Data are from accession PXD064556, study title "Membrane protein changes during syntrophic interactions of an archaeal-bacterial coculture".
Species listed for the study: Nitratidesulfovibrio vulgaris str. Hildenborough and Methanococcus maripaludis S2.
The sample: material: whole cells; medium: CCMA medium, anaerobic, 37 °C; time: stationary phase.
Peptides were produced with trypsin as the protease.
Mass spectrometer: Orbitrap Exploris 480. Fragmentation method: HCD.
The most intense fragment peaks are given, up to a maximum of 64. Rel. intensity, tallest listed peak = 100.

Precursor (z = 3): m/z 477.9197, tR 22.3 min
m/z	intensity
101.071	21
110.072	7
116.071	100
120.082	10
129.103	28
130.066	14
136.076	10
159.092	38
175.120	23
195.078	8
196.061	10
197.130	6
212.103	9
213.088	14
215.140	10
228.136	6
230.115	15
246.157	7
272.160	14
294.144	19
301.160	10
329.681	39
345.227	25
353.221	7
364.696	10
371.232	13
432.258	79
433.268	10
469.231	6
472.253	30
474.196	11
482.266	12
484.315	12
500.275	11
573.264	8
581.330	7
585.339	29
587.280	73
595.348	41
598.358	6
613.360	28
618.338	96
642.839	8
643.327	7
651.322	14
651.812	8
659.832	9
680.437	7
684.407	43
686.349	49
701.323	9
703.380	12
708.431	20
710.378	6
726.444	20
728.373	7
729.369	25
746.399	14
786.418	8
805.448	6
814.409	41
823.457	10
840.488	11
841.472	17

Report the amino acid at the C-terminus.
Residue: arginine (R).

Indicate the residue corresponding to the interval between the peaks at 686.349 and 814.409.
The peaks are 128.060 apart, matching glutamine (Q) with residue mass 128.059.

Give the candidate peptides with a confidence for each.
LSRDDVQWSGIR (prob. 0.99)

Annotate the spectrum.
- 101.071: immonium Q
- 159.092: immonium W
- 175.120: y1
- 228.136: internal VQ
- 294.144: b5(2+)
- 301.160: y5-17(2+)
- 345.227: y3
- 364.696: y6-18(2+)
- 432.258: y4
- 472.253: b4
- 474.196: internal SRDD
- 587.280: b5
- 618.338: y5
- 651.322: y11-17(2+)
- 659.832: y11(2+)
- 686.349: b6
- 729.369: y6-17
- 746.399: y6
- 786.418: a7
- 814.409: b7
Further peaks fit a co-eluting peptide: ELKEIINP (2+, m/z 478.28): y1 116.071, y2 230.115, b3 371.232, b4 500.275, b5 613.360, b6 726.444, b7 840.488